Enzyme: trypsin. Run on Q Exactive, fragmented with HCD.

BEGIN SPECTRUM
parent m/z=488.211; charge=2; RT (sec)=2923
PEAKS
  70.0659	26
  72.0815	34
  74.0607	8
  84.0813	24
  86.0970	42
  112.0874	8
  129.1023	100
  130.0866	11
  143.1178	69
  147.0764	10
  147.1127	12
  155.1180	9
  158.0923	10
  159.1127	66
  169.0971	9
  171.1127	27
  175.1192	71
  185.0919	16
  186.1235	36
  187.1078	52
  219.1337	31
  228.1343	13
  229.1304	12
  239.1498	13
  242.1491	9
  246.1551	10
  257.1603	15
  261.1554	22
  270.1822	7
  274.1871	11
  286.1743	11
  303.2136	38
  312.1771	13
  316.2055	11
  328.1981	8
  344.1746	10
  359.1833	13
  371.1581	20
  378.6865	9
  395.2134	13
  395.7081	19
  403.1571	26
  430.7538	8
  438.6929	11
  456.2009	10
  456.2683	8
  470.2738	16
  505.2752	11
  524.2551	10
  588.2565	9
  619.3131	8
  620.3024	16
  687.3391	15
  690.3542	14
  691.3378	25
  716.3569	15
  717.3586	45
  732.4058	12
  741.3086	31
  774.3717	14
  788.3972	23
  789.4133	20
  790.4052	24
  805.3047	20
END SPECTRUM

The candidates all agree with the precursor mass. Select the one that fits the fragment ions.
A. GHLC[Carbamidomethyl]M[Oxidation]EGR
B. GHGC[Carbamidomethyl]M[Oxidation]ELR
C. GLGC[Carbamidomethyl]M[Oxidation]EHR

Select C (GLGC[Carbamidomethyl]M[Oxidation]EHR). b and y ions matched to peaks: 1 for A, 1 for B and 7 for C.

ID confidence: 95%
Labelled peaks: immonium L/I = 86.0970, immonium R-NH3 = 112.0874, a2 = 143.1178, y1-NH3 = 158.0923, b2 = 171.1127, y1 = 175.1192, b3 = 228.1343, y2 = 312.1771, y6-CH4SO++ = 371.1581, y6++ = 403.1571, y4-CH4SO = 524.2551, y4 = 588.2565, y6-CH4SO = 741.3086, y6 = 805.3047